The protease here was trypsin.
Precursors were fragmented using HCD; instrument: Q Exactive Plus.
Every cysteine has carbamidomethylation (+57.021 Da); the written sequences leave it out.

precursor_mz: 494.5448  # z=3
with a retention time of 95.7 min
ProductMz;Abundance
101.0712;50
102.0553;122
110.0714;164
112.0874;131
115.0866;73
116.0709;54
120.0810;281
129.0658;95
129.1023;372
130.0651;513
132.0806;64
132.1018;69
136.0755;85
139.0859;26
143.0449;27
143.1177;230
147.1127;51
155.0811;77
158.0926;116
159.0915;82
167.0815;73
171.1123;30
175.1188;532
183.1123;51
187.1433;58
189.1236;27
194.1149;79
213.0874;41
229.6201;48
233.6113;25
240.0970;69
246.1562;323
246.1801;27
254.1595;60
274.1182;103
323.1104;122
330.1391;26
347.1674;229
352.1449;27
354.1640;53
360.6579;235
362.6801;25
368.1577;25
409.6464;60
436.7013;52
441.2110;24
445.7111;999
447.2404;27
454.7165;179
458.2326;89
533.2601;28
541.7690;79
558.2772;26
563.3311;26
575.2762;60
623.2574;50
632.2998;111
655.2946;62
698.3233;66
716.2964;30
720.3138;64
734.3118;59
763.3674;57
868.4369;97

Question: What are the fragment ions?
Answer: 175.1188 y1 +R | 347.1674 y3 +GD | 575.2762 y5 +EV | 632.2998 y6 +G | 158.0926 y1-NH3 | 330.1391 y3-NH3 | 541.7690 y10-H3PO4 2+ | 655.2946 b5-H3PO4 | 274.1182 a2 | 101.0712 imm Q | 102.0553 imm E | 112.0874 imm R-NH3 | 159.0915 imm W

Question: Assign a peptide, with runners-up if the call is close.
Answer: DWRQS[+79.9663]PGEVGDR (99%)

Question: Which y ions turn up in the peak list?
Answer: y1, y3, y5 and y6.

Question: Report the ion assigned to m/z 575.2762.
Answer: The peak at m/z 575.2762 is assigned to y5, which represents the last 5 residues (EVGDR), charge 1+.

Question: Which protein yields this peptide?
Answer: Phostensin (PPP1R18, Q6NYC8), residues 171 to 182.